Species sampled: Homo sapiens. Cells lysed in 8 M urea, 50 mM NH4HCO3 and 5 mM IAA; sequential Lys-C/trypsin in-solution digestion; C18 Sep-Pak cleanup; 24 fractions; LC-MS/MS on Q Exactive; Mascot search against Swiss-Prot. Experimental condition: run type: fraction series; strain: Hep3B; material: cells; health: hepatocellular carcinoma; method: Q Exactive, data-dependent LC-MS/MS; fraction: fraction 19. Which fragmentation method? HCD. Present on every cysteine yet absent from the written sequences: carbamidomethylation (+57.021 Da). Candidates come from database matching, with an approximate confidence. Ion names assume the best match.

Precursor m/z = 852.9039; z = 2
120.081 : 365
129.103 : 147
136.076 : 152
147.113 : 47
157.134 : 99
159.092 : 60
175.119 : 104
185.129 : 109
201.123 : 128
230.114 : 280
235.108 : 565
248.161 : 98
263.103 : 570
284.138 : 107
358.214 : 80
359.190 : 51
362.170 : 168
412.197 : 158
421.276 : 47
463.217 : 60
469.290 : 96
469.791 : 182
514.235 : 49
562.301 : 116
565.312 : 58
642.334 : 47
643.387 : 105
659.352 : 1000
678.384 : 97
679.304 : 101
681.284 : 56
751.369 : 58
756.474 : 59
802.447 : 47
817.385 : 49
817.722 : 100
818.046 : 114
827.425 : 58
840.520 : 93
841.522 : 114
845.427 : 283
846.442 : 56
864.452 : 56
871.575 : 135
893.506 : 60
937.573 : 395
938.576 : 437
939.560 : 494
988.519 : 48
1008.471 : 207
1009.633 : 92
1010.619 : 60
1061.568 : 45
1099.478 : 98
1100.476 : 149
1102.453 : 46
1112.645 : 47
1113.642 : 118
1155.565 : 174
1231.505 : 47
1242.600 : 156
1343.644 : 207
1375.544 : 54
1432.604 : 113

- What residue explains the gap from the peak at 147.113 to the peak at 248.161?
  Measured gap 101.048 versus residue mass 101.048: a match to threonine (T).

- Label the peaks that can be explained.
  147.113	y1
248.161	y2
562.301	y4
659.352	y5
845.427	y6
1155.565	y8
1242.600	y9
1343.644	y10
263.103	b2
362.170	b3
463.217	b4
129.103	y1-H2O
358.214	y3-H2O
359.190	y3-NH3
642.334	y5-NH3
827.425	y6-H2O
679.304	b6-H2O
235.108	a2
201.123	internal-VT
230.114	internal-QT
284.138	internal-WP
412.197	internal-PWQ
120.081	Imm-F
136.076	Imm-Y
159.092	Imm-W

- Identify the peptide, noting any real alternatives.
  DFVTSFYWPWQTK, 99%